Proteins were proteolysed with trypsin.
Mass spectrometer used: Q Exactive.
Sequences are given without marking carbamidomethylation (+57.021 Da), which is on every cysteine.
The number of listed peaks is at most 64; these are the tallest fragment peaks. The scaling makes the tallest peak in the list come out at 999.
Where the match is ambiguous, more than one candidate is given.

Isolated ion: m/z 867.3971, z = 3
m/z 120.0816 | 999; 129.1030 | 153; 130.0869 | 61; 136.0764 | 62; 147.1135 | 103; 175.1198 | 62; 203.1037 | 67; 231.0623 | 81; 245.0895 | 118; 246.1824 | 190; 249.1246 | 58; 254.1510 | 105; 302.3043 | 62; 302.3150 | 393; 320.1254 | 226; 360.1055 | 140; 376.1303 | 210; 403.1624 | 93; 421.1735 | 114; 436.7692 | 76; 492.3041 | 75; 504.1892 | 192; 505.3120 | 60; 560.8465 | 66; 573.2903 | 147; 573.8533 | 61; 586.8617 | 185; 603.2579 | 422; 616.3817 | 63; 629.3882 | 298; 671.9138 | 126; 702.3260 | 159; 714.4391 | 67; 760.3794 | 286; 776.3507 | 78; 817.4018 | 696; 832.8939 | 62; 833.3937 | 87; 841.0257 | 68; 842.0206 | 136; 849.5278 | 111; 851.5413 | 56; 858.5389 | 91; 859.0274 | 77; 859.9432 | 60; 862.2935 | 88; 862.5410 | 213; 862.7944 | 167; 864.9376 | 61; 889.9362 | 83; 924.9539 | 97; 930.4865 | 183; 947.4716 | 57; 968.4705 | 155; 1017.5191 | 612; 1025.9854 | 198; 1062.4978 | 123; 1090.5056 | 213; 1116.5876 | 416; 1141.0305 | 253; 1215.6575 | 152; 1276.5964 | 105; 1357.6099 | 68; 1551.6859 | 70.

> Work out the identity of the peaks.
y1 +K: 147.11
y2 +V: 246.18
y5 +PDD: 573.29
y11: 1357.61
y13 +GH: 1551.69
y13++: 776.35
y14++ +I: 832.89
y16++ +AL: 924.95
y17++ +S: 968.47
y18++ +D: 1025.99
y19++ +E: 1090.51
y20++ +T: 1141.03
b3 +DGF: 320.13
b4 +T: 421.17
y1-H2O: 129.10
y1-NH3: 130.09
b4-H2O: 403.16
imm. F: 120.08
imm. Y: 136.08
y14++ M+1: 833.39

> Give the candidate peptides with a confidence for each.
DGFTEDSALIGHFCGYEKPDDVK - 99%

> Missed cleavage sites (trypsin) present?
No missed cleavages.

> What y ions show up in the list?
y1, y2, y5, y11, y13, y14, y16, y17, y18, y19 and y20.